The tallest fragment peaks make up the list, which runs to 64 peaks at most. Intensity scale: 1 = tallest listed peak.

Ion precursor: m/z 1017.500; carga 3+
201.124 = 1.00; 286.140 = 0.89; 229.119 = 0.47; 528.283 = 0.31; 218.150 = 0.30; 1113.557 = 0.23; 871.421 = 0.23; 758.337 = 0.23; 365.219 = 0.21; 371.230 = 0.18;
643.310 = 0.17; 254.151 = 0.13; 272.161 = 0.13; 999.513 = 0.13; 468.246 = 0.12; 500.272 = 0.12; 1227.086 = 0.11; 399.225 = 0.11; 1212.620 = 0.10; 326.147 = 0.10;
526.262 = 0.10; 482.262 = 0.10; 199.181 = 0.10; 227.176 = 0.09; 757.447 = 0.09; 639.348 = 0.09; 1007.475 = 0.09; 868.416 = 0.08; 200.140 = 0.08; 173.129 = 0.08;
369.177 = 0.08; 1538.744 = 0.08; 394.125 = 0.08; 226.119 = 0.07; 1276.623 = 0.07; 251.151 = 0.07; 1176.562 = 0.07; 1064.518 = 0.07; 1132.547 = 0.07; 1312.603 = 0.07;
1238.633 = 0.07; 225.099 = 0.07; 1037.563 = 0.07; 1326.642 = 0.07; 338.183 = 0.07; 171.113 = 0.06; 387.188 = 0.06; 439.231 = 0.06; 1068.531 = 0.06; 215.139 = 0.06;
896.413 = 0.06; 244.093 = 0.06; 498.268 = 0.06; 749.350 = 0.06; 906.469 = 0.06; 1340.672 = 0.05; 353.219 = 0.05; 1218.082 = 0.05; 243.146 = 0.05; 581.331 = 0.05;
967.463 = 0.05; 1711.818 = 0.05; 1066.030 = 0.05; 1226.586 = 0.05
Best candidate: DIGITVTSHLSNLDEDQVNKIDDYFAK
Match confidence: very strong, 99%
Monoisotopic mass: 3049.4880 Da
Matched intensity: 78%
Bonds covered: 17 of 26
Protein match: Translation initiation factor IF-2 (infB, Q8R5Z1)
Location: 26-52
Organism: Fusobacterium nucleatum
Neutral mass: 3049.478 Da
Order taken from the database: D1-I2, T7-S8, H9-L10, S11-N12, L13-Q17, A26-K27
Fragment matches:
internal IG: 171.113
y2-H2O: 200.140
a2: 201.124
internal IT: 215.139
y2: 218.150
internal SH: 225.099
b2: 229.119
internal NK: 243.146
internal DQ: 244.093
internal HL: 251.151
internal GIT-H2O: 254.151
internal GIT: 272.161
b3: 286.140
internal TSH: 326.147
internal SHL: 338.183
y3: 365.219
a4: 371.230
internal DDY: 394.125
b4: 399.225
internal TSHL: 439.231
b5-H2O: 482.262
b5: 500.272
y4: 528.283
b6-H2O: 581.331
y5: 643.310
y6: 758.337
y7: 871.421
b9-H2O: 906.469
y8: 999.513
y17++: 1007.475
b10: 1037.563
y9: 1113.557
y19++: 1132.547
y10: 1212.620
y21-NH3++: 1218.082
y21++: 1226.586
y21++ M+1: 1227.086
b12: 1238.633
y23++: 1326.642

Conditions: Sampled organism(s): Fusobacterium nucleatum subsp. nucleatum ATCC 23726. Recorded for this sample: strain: ATCC 23726; material: cells; genome: NZ_CP028109.1. The digesting enzyme was trypsin. Mass spectrometer: Orbitrap Fusion. Fragmentation method: HCD.